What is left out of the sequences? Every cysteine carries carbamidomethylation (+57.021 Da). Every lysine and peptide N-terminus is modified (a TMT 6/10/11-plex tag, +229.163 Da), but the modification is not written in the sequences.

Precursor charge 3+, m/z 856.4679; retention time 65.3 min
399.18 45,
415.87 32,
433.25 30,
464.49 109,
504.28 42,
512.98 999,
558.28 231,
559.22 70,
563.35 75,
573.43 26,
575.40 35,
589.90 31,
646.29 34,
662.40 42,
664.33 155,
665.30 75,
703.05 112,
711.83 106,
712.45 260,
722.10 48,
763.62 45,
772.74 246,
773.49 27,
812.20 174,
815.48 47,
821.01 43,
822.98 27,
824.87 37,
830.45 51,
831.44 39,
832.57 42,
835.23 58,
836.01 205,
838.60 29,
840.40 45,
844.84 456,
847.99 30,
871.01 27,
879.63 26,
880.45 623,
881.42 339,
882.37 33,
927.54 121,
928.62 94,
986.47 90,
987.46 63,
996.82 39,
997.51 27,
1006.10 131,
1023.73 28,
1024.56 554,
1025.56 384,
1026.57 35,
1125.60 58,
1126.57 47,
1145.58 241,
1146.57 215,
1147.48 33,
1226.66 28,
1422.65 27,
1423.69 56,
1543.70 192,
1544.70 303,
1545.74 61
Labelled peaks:
- y(2)+, 433.25
- y(3)+, 504.28
- y(4)+, 575.40
- y(5)+, 662.40
- y(7)+, 830.45
- y(7)++, 415.87
- y(8)+, 927.54
- y(8)++, 464.49
- y(9)+, 1024.56
- y(9)++, 512.98
- y(10)+, 1125.60
- y(10)++, 563.35
- y(13)+, 1422.65
- y(13)++, 711.83
- y(16)++, 844.84
- b(4)+, 558.28
- b(8)+, 880.45
- b(11)+, 1145.58
- b(15)+, 1543.70
- b(15)++, 772.74
- b(16)++, 821.01
- y(13)-H2O++, 703.05
- y(17)-H2O++, 871.01
- b(4)+ iso1, 559.22
- b(8)+ iso1, 881.42
- y(9)+ iso1, 1025.56
- y(10)+ iso1, 1126.57
- b(11)+ iso1, 1146.57
Proposed peptides: {"GEAAPGPAPPAPEATPPPASAAGK": "secure, 99%"}
Modifications: only the fixed ones
Error: +0.8 ppm
Backbone bonds with an ion: 11 of 23
Protein: Ribosome biogenesis protein SLX9 homolog (SLX9, Q9NSI2)
Protein's organism: Homo sapiens

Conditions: Organism(s): Homo sapiens. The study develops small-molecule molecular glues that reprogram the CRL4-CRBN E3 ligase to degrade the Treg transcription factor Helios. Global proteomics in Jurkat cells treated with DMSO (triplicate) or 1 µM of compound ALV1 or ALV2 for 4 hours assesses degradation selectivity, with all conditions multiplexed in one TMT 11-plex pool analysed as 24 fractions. Experimental condition: run type: fraction series; strain: Jurkat; material: cells; health: T-cell acute lymphoblastic leukemia cell line; time: 4 hours; tmt channels: vehicle (DMSO) x3, ALV1 1 µM, ALV2 1 µM; fraction: 5. Protein cleavage by trypsin. The mass spectrometer used was Orbitrap Fusion Lumos, with CID as the fragmentation method. Expect fragment mass errors of up to 0.5 m/z.